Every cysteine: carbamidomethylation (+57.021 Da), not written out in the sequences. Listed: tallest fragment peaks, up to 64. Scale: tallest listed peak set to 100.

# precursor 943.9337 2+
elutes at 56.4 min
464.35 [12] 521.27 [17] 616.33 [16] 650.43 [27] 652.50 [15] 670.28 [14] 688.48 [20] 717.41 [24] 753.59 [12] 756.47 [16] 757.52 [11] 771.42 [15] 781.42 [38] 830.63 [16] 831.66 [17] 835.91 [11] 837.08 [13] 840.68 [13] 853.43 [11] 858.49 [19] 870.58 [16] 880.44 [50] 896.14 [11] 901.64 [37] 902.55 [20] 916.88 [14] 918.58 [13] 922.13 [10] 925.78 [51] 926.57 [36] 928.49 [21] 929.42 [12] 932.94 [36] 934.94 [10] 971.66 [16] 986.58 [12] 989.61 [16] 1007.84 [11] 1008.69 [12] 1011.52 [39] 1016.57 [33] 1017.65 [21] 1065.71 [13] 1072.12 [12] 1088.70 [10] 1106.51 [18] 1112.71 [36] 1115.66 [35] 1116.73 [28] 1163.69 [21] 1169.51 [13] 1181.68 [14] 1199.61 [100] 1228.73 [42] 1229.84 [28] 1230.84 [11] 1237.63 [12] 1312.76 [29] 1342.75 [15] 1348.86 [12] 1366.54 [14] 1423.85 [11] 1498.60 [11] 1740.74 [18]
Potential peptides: {"SSTIDALSTMVMEGSMVK": "99%"}
Mass error: -16.2 ppm | Matched intensity: 40% | Cleavages seen: 11 of 17 | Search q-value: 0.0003 | Protein: Glyceraldehyde-3-phosphate dehydrogenase 1 (gapA, P09124) | Protein's organism: Bacillus subtilis | Measured neutral mass: 1885.853 Da | Cleavage: one end was not made by the enzyme | Residues whose order the peaks leave open: S1-I4, D5-A6, S15-V17
Peak labels:
464.35 → y4+
521.27 → y5+
650.43 → y6+
781.42 → y7+
880.44 → y8+
1011.52 → y9+
1112.71 → y10+
1199.61 → y11+
1312.76 → y12+
1498.60 → y14+
688.48 → b7+
1106.51 → b11+
1237.63 → b12+
1366.54 → b13+
1423.85 → b14+
1740.74 → b17+
1181.68 → y11-H2O+
670.28 → b7-H2O+
858.49 → b9-H2O+
989.61 → b10-H2O+
1088.70 → b11-H2O+
934.94 → parent-H2O++

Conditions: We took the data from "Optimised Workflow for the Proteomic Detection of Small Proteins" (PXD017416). Sample source (organism): Bacillus subtilis subsp. subtilis str. 168. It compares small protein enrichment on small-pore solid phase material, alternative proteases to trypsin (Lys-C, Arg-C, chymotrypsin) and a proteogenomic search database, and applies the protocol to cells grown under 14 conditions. Cleavage enzyme: trypsin. Spectra were acquired by CID fragmentation. Fragment tolerance: 0.5 m/z.